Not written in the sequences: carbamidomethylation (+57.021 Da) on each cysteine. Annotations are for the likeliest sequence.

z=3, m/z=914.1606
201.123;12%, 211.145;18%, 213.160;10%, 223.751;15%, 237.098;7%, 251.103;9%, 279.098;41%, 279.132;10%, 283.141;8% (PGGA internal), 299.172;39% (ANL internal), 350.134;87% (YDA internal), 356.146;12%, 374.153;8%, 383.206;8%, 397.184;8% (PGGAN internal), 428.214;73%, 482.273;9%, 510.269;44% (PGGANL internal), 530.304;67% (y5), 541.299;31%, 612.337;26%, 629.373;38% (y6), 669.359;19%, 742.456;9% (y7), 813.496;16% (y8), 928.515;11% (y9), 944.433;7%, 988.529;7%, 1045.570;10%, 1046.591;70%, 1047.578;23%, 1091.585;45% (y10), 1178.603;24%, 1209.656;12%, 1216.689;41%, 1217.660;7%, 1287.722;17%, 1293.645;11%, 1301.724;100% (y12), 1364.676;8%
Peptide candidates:
1) EGVDIVFGLPGGANLPIYDALVGANLR | fairly high, 90%
Precursor error: +0.1 ppm; Share of listed intensity explained: 46%; Backbone bonds with an ion: 7 of 26

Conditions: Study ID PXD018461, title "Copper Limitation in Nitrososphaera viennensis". The specimen is from Nitrososphaera viennensis EN76. Proteolytic enzyme: trypsin. Mass spectrometer: Q Exactive Plus. Fragments with a clear isotope pattern were recalculated as singly charged ions.